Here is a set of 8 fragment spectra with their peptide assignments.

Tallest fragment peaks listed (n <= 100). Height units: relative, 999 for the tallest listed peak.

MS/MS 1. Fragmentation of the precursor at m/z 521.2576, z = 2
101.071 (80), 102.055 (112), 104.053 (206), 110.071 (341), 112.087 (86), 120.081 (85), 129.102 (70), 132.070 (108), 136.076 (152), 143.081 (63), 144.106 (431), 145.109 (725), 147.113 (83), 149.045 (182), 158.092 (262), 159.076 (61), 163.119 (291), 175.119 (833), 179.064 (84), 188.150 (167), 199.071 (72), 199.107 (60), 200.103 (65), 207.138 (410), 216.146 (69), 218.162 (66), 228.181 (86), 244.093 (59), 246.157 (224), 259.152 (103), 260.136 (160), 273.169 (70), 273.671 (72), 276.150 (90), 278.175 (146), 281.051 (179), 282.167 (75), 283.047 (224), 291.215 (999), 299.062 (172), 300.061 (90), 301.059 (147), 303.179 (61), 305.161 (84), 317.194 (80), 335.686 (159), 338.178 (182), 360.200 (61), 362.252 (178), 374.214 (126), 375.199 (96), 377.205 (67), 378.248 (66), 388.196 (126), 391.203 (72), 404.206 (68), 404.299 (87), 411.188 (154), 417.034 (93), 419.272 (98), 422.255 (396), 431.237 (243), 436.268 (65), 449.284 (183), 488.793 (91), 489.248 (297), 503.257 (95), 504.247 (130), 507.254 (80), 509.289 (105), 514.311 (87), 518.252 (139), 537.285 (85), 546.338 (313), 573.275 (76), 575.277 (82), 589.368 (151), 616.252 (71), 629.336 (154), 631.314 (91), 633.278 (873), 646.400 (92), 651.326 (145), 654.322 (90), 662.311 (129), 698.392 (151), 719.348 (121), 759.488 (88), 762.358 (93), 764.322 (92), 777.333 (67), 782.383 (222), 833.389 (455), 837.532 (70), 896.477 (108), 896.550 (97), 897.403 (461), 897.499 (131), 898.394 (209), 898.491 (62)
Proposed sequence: [iTRAQ4plex]-DQFSSSAR - 90%
Precursor mass error: -0.2 ppm
Species: Mus musculus
Residues the ladder does not order: none
Annotation:
m/z 101.071: imm Q
m/z 112.087: imm R-NH3
m/z 120.081: imm F
m/z 145.109: cleaved tag
m/z 158.092: y1-NH3
m/z 175.119: y1
m/z 246.157: y2
m/z 260.136: b1
m/z 360.200: a2
m/z 388.196: b2
m/z 489.248: y5-H2O
m/z 507.254: y5
m/z 654.322: y6
m/z 782.383: y7

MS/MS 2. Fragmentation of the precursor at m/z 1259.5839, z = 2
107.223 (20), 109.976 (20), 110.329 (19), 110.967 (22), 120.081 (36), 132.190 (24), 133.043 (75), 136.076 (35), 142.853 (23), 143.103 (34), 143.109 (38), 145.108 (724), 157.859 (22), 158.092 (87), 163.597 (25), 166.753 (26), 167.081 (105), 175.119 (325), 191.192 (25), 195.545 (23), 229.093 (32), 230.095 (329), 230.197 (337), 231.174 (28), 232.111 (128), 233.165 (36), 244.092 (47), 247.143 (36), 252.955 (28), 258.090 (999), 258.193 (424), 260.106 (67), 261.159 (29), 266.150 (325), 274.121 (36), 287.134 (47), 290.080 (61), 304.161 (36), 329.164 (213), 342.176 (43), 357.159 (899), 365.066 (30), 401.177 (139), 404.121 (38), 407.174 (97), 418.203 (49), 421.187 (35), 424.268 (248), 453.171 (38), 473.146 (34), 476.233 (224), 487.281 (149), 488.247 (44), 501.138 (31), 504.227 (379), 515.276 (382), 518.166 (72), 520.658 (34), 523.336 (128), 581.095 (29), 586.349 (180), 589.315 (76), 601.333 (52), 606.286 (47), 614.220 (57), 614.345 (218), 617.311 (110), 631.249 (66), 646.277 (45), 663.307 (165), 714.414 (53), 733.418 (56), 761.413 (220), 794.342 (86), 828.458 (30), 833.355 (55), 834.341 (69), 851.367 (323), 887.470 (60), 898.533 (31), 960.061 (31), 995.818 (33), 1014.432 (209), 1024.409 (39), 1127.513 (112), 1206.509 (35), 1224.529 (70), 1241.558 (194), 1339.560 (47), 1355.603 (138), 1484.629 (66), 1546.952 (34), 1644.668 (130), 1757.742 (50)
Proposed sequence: [iTRAQ4plex]-LPC[Carbamidomethyl]VFIC[Carbamidomethyl]ENNLYGMGTSNER - 99%
Precursor mass error: -1.6 ppm
Species: Mus musculus
Residues the ladder does not order: P2-C3, T16-S17
Annotation:
m/z 120.081: imm F
m/z 133.043: imm C(cam)
m/z 136.076: imm Y
m/z 145.108: cleaved tag
m/z 158.092: y1-NH3
m/z 175.119: y1
m/z 230.197: a1
m/z 258.193: b1
m/z 287.134: y2-NH3
m/z 304.161: y2
m/z 342.176: int. NNL
m/z 357.159: int. PC[Carbamidomethyl]V
m/z 401.177: y3-NH3
m/z 404.121: int. C[Carbamidomethyl]EN
m/z 407.174: int. C[Carbamidomethyl]VF
m/z 418.203: y3
m/z 421.187: int. FIC[Carbamidomethyl]
m/z 487.281: a3
m/z 504.227: int. PC[Carbamidomethyl]VF
m/z 515.276: b3
m/z 518.166: int. C[Carbamidomethyl]ENN
m/z 586.349: a4
m/z 606.286: y5
m/z 614.345: b4
m/z 617.311: int. PC[Carbamidomethyl]VFI
m/z 646.277: y6-NH3
m/z 663.307: y6
m/z 733.418: a5
m/z 761.413: b5
m/z 794.342: y7
m/z 833.355: y8-H2O
m/z 834.341: y8-NH3
m/z 851.367: y8
m/z 1014.432: y9
m/z 1127.513: y10
m/z 1224.529: y11-NH3
m/z 1241.558: y11
m/z 1355.603: y12
m/z 1484.629: y13
m/z 1644.668: y14
m/z 1757.742: y15

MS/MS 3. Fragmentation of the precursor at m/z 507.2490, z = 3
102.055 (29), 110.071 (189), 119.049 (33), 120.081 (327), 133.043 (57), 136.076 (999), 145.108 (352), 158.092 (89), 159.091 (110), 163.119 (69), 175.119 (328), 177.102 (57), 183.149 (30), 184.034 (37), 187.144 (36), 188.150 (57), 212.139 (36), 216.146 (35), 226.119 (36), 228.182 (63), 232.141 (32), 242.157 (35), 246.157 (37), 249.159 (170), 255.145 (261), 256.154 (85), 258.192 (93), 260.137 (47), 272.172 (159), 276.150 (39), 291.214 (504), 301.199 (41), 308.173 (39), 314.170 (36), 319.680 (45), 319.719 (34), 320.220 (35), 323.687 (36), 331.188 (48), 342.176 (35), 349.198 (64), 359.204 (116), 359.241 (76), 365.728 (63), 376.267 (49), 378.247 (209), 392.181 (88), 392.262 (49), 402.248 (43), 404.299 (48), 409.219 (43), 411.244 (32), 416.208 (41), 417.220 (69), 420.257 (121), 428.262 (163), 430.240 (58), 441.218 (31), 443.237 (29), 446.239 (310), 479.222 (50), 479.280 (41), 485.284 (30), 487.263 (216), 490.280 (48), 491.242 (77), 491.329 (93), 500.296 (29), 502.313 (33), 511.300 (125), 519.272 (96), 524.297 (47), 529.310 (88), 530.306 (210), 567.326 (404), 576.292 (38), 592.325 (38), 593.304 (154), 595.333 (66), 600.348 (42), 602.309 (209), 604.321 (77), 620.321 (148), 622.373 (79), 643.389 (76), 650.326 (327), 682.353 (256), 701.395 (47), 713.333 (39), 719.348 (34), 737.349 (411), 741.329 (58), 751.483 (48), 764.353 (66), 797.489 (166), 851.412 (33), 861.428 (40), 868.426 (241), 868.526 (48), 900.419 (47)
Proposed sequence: [iTRAQ4plex]-LTC[Carbamidomethyl]TYSGFSSPR - 99%
Precursor mass error: -0.5 ppm
Species: Mus musculus
Residues the ladder does not order: Y5-S6
Annotation:
m/z 120.081: imm F
m/z 133.043: imm C(cam)
m/z 136.076: imm Y
m/z 145.108: cleaved tag
m/z 158.092: y1-NH3
m/z 175.119: y1
m/z 255.145: y2-NH3
m/z 258.192: b1
m/z 272.172: y2
m/z 342.176: y3-NH3
m/z 359.204: y3
m/z 359.241: b2
m/z 446.239: y4
m/z 519.272: b3
m/z 592.325: a4
m/z 593.304: y5
m/z 602.309: b4-H2O
m/z 620.321: b4
m/z 650.326: y6
m/z 719.348: y7-H2O
m/z 900.419: y8

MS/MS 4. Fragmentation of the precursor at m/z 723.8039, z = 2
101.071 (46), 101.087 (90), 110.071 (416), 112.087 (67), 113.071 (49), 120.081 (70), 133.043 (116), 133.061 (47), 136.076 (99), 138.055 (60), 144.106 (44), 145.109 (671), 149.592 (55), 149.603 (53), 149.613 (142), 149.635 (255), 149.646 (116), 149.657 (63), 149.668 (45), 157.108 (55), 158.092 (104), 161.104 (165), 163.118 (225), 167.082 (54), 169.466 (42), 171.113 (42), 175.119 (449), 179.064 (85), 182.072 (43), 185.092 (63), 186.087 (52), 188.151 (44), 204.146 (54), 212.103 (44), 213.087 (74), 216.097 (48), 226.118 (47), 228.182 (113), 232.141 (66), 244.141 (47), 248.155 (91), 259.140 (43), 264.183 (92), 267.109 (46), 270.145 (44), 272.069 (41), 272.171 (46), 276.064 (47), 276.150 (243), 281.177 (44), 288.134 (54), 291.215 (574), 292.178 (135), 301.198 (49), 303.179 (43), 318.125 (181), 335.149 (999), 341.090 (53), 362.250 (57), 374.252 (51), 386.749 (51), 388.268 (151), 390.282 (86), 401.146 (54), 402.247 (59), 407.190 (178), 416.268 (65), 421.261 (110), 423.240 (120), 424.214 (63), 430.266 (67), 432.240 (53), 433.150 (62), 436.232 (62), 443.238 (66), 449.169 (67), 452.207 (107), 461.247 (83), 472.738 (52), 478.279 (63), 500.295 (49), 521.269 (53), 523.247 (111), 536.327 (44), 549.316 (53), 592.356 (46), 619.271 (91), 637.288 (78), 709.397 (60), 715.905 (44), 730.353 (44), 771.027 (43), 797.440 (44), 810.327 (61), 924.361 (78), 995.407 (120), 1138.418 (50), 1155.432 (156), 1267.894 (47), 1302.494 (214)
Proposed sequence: [iTRAQ4plex]-FC[Carbamidomethyl]ANTC[Carbamidomethyl]VDC[Carbamidomethyl]R - 99%
Precursor mass error: -2.7 ppm
Species: Mus musculus
Residues the ladder does not order: T5-D8
Annotation:
m/z 112.087: imm R-NH3
m/z 120.081: imm F
m/z 133.043: imm C(cam)
m/z 145.109: cleaved tag
m/z 157.108: y1-H2O
m/z 158.092: y1-NH3
m/z 175.119: y1
m/z 264.183: a1
m/z 292.178: b1
m/z 318.125: y2-NH3
m/z 335.149: y2
m/z 424.214: a2
m/z 433.150: y3-NH3
m/z 452.207: b2
m/z 523.247: b3
m/z 619.271: b4-H2O
m/z 637.288: b4
m/z 810.327: y6
m/z 924.361: y7
m/z 995.407: y8
m/z 1138.418: y9-NH3
m/z 1155.432: y9

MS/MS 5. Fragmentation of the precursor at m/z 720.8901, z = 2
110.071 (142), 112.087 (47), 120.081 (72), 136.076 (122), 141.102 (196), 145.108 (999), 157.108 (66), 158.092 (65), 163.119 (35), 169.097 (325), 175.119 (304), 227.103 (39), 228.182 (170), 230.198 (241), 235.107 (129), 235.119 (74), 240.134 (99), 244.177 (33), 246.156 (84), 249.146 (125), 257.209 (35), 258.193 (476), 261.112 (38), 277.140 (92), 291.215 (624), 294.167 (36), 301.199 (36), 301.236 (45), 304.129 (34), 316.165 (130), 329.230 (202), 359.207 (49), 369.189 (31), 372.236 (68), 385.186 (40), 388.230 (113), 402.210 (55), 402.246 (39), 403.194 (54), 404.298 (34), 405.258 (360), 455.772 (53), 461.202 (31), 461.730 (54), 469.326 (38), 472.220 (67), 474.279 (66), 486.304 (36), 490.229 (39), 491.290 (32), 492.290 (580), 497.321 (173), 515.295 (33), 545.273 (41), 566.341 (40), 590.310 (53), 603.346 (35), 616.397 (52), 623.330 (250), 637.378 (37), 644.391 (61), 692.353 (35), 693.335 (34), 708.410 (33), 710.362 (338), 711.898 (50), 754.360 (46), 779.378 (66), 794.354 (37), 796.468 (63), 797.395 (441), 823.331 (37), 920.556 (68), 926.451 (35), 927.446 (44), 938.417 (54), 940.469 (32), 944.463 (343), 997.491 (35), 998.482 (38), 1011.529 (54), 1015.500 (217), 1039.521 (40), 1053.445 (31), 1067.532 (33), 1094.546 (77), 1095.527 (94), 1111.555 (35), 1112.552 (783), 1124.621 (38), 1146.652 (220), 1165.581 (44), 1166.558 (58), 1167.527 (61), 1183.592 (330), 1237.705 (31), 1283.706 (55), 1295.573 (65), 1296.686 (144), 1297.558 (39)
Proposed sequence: [iTRAQ4plex]-IAPAFSSMSNK[iTRAQ4plex] - 99%
Precursor mass error: -2.1 ppm
Species: Mus musculus
Residues the ladder does not order: none
Annotation:
m/z 120.081: imm F
m/z 141.102: int. AP-CO
m/z 145.108: cleaved tag
m/z 169.097: int. AP
m/z 230.198: a1
m/z 235.107: int. FS
m/z 240.134: int. APA
m/z 258.193: b1
m/z 291.215: y1
m/z 301.236: a2
m/z 316.165: int. PAF
m/z 329.230: b2
m/z 388.230: y2-NH3
m/z 405.258: y2
m/z 469.326: a4
m/z 474.279: y3-H2O
m/z 490.229: int. PAFSS
m/z 492.290: y3
m/z 497.321: b4
m/z 616.397: a5
m/z 623.330: y4
m/z 644.391: b5
m/z 692.353: y5-H2O
m/z 693.335: y5-NH3
m/z 710.362: y5
m/z 779.378: y6-H2O
m/z 797.395: y6
m/z 926.451: y7-H2O
m/z 944.463: y7
m/z 997.491: y8-H2O
m/z 998.482: y8-NH3
m/z 1015.500: y8
m/z 1094.546: y9-H2O
m/z 1095.527: y9-NH3
m/z 1112.552: y9
m/z 1165.581: y10-H2O
m/z 1166.558: y10-NH3
m/z 1183.592: y10

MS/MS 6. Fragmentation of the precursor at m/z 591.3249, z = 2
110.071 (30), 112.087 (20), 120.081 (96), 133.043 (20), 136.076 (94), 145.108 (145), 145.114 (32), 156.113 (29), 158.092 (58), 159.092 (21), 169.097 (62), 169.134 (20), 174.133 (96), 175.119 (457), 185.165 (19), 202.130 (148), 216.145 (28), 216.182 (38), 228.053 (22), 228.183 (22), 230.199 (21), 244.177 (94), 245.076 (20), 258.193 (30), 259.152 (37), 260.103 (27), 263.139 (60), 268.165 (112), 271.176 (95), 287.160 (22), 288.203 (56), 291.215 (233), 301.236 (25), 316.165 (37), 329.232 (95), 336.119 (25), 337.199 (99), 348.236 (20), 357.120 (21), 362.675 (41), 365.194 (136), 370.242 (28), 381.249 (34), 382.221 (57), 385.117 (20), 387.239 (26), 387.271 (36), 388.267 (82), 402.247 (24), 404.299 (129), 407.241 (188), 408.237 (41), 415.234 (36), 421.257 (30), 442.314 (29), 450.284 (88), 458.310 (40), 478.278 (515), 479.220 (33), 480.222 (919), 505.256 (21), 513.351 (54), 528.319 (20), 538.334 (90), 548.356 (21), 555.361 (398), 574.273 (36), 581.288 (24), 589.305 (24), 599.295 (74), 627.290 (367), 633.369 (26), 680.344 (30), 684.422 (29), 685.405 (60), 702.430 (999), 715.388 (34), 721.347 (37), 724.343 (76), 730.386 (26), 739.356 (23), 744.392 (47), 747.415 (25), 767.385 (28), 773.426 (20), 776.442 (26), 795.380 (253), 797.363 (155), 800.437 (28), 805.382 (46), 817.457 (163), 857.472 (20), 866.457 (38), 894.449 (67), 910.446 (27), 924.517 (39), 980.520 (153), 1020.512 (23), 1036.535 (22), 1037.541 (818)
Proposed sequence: [iTRAQ4plex]-GYDFPAVLR - 99%
Precursor mass error: -0.8 ppm
Species: Mus musculus
Residues the ladder does not order: none
Annotation:
m/z 112.087: imm R-NH3
m/z 120.081: imm F
m/z 136.076: imm Y
m/z 145.108: cleaved tag
m/z 158.092: y1-NH3
m/z 169.097: int. PA
m/z 175.119: y1
m/z 202.130: b1
m/z 268.165: int. PAV
m/z 271.176: y2-NH3
m/z 288.203: y2
m/z 316.165: int. FPA
m/z 337.199: a2
m/z 365.194: b2
m/z 370.242: y3-NH3
m/z 381.249: int. PAVL
m/z 387.271: y3
m/z 415.234: int. FPAV
m/z 458.310: y4
m/z 480.222: b3
m/z 538.334: y5-NH3
m/z 555.361: y5
m/z 599.295: a4
m/z 627.290: b4
m/z 685.405: y6-NH3
m/z 702.430: y6
m/z 724.343: b5
m/z 767.385: a6
m/z 795.380: b6
m/z 800.437: y7-NH3
m/z 817.457: y7
m/z 866.457: a7
m/z 894.449: b7
m/z 980.520: y8

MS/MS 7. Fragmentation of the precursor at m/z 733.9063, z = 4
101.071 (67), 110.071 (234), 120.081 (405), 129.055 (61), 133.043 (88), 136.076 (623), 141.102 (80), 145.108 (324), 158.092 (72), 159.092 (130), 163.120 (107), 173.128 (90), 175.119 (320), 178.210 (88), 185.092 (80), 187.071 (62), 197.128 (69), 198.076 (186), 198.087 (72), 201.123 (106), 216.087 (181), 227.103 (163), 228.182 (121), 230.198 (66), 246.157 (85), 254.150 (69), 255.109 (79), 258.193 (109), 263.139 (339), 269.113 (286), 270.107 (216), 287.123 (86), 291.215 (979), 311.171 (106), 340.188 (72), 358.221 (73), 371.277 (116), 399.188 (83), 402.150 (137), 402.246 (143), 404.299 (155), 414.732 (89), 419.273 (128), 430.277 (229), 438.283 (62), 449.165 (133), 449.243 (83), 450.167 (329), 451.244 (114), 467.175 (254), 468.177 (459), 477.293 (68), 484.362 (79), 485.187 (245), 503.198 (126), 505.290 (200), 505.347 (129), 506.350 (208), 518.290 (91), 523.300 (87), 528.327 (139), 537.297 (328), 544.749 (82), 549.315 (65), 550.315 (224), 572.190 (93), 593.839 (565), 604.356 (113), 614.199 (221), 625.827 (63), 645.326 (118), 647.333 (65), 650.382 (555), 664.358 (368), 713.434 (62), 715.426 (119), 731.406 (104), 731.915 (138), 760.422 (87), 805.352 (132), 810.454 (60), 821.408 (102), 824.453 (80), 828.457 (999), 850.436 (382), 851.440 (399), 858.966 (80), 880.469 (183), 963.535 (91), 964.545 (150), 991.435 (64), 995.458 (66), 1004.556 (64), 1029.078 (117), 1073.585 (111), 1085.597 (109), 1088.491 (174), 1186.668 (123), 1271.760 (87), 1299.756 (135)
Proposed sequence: [iTRAQ4plex]-YGIRPENVIIYGQSIGTVPSVDLAAR - 90%
Precursor mass error: +0.7 ppm
Species: Mus musculus
Residues the ladder does not order: Y1-V8, S14-I15, G16-V18, S20-D22, L23-A24
Annotation:
m/z 101.071: imm Q
m/z 136.076: imm Y
m/z 145.108: cleaved tag
m/z 158.092: y1-NH3
m/z 175.119: y1
m/z 246.157: y2
m/z 399.188: int. PSVD
m/z 414.732: y8^2
m/z 430.277: y4
m/z 537.297: b8^2
m/z 593.839: b9^2
m/z 650.382: b10^2
m/z 731.406: y7
m/z 731.915: b11^2
m/z 760.422: b12^2
m/z 810.454: y8-H2O
m/z 824.453: b13^2
m/z 828.457: y8
m/z 858.966: b14-H2O^2
m/z 1073.585: b8
m/z 1085.597: y11
m/z 1186.668: b9
m/z 1271.760: a10
m/z 1299.756: b10

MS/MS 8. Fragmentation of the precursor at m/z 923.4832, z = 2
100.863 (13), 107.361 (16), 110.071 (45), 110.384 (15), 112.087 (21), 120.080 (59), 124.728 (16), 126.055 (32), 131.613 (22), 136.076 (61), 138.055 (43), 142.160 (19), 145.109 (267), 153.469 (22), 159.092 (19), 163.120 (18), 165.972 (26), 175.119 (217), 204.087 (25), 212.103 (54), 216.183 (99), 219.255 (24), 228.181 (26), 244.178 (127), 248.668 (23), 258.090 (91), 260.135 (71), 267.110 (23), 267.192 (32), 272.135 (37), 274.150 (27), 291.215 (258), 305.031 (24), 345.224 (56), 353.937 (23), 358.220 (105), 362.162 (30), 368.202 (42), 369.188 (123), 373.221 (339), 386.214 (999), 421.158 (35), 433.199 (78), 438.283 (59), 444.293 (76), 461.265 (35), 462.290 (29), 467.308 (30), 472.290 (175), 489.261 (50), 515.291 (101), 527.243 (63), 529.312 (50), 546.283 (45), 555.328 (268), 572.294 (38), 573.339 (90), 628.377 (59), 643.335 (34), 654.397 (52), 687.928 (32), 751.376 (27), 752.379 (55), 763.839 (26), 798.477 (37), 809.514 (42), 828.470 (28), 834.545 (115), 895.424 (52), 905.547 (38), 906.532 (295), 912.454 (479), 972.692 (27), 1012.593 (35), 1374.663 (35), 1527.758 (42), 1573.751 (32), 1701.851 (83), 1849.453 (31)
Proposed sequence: [iTRAQ4plex]-VEVTVFDPNSLDPNR - 90%
Precursor mass error: +6.9 ppm
Species: Mus musculus
Residues the ladder does not order: V5-D7, P8-D12, P13-N14
Annotation:
m/z 112.087: imm R-NH3
m/z 120.080: imm F
m/z 145.109: cleaved tag
m/z 175.119: y1
m/z 212.103: int. PN
m/z 216.183: a1
m/z 244.178: b1
m/z 272.135: y2-NH3
m/z 345.224: a2
m/z 368.202: y3-H2O
m/z 369.188: y3-NH3
m/z 373.221: b2
m/z 386.214: y3
m/z 444.293: a3
m/z 472.290: b3
m/z 527.243: int. PNSLD
m/z 555.328: b4-H2O
m/z 573.339: b4
m/z 654.397: b5-H2O
m/z 895.424: y8-NH3
m/z 912.454: y8
m/z 1374.663: y12

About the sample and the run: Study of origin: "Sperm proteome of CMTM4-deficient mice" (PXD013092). The material is from Mus musculus. Recorded for this sample: material: sperm; itraq mix: Cmtm4 knockout and wild type. Digest: trypsin. Which instrument? Q Exactive.